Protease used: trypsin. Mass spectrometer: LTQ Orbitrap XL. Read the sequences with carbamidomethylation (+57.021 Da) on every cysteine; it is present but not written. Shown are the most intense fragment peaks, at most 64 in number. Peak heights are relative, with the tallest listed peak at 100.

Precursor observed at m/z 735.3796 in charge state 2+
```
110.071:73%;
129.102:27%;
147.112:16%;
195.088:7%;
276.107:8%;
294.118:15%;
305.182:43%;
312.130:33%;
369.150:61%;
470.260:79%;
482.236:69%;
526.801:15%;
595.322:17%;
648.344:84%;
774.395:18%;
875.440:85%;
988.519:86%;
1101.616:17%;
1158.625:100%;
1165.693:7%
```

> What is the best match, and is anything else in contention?
SSHGLLTTIACGPR
ID confidence: 0.90

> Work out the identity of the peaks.
110.071 immonium H; 195.088 internal HG; 294.118 b3-H2O; 312.130 b3; 369.150 b4; 482.236 b5; 595.322 b6; 648.344 y12^2+; 774.395 y7; 875.440 y8; 988.519 y9; 1101.616 y10; 1158.625 y11

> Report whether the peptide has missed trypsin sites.
None.

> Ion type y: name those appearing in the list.
y7, y8, y9, y10, y11 and y12.

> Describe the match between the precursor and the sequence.
Theory gives m/z 735.3801; the error is then -0.7 ppm.

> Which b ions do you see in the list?
b3, b4, b5 and b6.